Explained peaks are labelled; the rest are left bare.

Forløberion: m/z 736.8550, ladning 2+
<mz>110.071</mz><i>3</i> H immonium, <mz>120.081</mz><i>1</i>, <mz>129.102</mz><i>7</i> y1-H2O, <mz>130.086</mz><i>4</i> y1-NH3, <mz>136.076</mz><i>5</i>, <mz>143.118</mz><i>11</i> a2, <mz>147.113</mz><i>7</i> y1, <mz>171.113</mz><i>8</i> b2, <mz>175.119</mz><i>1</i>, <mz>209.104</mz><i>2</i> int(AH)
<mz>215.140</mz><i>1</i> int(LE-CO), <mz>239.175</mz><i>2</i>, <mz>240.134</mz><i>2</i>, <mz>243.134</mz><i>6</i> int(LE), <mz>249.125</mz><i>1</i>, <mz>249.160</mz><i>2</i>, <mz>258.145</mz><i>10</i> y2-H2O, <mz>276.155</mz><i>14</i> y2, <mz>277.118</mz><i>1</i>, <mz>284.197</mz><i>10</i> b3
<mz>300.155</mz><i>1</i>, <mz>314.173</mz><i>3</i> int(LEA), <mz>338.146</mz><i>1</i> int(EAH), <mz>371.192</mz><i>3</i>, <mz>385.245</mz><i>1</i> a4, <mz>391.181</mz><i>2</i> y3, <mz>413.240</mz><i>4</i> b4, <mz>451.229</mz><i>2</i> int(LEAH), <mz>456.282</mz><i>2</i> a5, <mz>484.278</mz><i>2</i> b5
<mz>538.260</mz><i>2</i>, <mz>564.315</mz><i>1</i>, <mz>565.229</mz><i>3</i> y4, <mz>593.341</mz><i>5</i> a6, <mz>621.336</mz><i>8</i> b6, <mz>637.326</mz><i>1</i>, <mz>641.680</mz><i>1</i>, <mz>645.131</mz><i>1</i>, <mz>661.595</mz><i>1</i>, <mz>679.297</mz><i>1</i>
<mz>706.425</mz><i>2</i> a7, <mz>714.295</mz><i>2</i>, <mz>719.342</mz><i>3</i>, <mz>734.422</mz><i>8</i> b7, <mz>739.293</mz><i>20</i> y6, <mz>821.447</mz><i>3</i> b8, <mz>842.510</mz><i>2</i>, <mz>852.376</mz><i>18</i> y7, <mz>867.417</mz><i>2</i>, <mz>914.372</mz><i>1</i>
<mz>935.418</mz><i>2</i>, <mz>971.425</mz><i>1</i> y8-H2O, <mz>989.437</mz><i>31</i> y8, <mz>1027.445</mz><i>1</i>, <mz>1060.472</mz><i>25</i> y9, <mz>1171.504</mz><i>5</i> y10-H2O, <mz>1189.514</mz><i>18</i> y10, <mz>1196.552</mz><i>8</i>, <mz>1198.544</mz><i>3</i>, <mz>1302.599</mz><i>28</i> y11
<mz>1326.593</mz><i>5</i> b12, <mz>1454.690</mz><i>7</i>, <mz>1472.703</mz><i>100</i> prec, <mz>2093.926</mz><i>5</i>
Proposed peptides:
#1 GILEAHLSSC[Propionamide]DEK | fairly confident
Calculated monoisotopic mass: 1471.6977 Da; Precursor error: -1.5 ppm; Cleavages seen: 11 of 12; Neutral mass: 1471.695 Da; Residues the ladder does not order: G1-I2

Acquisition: The sample comes from Arabidopsis thaliana. Sample conditions: strain: Col-0; material: root; treatment: biotin 150 µM, 1 h; extract: streptavidin pull-down of biotinylated proteins. Proteolysis: trypsin. Recorded on Q Exactive HF. The software merged each recognised isotope cluster into one peak at charge 1.